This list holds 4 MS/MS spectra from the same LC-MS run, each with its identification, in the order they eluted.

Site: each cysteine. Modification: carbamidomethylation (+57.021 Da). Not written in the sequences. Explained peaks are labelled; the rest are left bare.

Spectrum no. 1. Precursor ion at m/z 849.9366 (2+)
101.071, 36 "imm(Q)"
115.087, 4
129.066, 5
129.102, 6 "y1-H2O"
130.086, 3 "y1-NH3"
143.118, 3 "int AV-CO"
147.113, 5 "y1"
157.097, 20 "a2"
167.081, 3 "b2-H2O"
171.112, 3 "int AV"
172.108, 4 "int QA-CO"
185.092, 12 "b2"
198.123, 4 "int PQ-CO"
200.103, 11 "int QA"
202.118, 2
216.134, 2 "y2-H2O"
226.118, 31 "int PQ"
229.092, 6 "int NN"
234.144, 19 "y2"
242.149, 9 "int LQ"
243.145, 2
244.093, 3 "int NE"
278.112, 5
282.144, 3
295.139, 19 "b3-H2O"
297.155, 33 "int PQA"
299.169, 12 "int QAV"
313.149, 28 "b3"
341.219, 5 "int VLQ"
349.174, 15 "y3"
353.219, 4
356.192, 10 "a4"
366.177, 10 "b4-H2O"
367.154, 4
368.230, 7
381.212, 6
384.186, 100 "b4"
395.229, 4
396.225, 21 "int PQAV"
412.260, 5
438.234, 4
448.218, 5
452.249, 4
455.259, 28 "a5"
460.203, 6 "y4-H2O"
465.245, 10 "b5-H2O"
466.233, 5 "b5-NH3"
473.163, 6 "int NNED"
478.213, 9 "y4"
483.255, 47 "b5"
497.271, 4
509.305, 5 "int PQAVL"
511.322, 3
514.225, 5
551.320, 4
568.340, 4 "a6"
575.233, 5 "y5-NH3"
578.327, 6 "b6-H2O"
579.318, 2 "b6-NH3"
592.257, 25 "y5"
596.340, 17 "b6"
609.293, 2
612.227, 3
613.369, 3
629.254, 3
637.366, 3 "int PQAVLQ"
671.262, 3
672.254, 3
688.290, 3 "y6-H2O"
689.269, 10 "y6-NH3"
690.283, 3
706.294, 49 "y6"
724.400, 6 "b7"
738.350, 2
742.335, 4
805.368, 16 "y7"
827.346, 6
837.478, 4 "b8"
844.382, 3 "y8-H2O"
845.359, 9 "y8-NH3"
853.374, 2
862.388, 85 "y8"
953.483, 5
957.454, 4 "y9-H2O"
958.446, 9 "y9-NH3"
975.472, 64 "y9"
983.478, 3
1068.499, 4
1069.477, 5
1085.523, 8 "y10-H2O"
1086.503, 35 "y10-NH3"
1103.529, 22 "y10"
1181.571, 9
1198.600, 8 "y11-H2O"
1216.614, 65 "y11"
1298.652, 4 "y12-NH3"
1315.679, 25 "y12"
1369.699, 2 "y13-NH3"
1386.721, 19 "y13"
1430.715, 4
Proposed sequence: SPQAVLQLGVNNEDSK (very high)
Neutral mass: 1697.859 Da

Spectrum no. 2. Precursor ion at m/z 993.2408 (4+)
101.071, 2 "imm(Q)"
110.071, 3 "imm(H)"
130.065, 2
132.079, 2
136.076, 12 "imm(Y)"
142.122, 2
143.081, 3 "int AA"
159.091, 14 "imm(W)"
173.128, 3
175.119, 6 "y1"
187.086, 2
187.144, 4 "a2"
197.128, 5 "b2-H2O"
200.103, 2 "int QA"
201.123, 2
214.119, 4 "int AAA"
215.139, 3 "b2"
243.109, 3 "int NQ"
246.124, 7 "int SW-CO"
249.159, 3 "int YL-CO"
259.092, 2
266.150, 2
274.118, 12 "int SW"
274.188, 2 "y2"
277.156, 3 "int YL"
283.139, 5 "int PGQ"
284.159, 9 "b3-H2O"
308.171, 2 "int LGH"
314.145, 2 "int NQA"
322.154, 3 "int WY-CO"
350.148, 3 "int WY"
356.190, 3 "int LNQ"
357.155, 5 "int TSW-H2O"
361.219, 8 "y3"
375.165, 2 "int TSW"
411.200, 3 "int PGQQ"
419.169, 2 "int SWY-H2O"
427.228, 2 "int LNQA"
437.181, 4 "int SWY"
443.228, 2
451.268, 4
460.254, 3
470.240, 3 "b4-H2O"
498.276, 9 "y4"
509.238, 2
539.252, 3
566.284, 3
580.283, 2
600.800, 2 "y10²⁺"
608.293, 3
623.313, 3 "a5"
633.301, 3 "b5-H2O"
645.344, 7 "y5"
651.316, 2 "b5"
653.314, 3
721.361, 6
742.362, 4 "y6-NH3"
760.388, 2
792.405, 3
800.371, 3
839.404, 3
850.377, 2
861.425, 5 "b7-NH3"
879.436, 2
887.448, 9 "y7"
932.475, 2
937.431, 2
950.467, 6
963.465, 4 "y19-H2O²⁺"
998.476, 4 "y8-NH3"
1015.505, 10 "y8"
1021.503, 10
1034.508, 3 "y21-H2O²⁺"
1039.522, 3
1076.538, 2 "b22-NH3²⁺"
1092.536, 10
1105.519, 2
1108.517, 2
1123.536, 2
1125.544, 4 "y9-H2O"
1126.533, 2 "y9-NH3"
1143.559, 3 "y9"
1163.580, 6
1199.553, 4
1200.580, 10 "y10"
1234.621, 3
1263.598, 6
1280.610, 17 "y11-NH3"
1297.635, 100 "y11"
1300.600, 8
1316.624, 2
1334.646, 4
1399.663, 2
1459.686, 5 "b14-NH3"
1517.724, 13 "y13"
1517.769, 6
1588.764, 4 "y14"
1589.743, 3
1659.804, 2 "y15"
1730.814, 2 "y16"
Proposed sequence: LTSWYLNQAGGDLGHLASAAAAAAAAGYPGQQQNFHSVR (high)
Neutral mass: 3968.934 Da

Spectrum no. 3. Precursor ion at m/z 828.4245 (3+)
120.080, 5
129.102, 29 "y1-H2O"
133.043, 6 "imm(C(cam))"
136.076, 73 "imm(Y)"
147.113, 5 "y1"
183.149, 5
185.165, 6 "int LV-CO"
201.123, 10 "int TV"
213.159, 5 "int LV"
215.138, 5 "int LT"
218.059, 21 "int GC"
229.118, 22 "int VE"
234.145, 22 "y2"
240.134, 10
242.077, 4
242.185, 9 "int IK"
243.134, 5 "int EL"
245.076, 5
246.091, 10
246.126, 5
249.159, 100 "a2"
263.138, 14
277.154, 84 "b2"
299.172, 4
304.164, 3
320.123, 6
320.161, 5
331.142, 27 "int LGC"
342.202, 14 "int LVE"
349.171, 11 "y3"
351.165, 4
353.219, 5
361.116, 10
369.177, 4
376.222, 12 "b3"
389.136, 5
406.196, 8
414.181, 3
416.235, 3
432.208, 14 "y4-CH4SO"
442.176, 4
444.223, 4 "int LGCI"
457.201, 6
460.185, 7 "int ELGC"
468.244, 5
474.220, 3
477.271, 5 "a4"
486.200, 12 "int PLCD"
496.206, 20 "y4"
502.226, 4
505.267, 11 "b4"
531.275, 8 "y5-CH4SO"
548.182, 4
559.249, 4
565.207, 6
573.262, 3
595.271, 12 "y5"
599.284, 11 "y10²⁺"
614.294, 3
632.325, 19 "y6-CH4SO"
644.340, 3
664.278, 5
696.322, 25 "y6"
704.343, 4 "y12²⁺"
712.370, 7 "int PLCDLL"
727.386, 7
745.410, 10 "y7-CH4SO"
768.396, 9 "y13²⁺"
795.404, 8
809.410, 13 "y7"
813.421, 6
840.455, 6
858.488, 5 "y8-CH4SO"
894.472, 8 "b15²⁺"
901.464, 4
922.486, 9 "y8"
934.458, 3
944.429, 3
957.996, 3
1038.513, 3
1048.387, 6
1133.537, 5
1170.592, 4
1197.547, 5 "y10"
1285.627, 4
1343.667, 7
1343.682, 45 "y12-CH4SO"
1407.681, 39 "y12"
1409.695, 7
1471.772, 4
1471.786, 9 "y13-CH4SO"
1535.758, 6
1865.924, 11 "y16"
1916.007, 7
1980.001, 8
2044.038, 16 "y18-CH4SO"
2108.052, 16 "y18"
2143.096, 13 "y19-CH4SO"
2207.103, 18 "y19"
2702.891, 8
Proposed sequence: YLVELGCIKPLCDLLTVM(+15.99)DSK (very high)
Neutral mass: 2482.252 Da

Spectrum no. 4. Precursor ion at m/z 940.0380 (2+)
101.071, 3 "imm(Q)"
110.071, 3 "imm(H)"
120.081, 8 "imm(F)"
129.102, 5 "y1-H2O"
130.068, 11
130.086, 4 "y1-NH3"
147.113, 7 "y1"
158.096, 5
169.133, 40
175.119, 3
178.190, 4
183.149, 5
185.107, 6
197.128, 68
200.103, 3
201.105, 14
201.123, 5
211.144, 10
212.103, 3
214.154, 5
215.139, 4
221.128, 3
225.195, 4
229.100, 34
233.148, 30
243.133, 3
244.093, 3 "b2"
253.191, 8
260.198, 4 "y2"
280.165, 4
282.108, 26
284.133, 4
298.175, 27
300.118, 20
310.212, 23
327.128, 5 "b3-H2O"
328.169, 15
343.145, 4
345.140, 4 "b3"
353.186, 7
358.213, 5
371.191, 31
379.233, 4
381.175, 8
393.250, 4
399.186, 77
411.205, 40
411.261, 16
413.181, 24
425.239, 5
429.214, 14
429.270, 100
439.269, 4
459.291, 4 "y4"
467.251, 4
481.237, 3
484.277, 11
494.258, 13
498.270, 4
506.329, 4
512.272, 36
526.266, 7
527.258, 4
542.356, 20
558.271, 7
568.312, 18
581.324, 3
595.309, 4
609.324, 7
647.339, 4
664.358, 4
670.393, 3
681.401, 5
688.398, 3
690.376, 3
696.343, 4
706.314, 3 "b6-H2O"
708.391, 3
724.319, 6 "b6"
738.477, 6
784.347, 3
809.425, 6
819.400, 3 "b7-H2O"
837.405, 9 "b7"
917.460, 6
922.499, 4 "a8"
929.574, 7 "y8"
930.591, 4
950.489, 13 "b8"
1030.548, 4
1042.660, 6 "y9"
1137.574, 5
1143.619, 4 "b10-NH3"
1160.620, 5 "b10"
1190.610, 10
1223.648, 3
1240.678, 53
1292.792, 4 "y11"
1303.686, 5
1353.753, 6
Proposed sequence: ENTIEHLLPLFLAQLK (high)
Neutral mass: 1878.061 Da

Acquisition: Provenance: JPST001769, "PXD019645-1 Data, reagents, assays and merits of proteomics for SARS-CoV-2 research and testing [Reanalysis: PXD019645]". Protease used: trypsin. Data acquired on Orbitrap Fusion Lumos.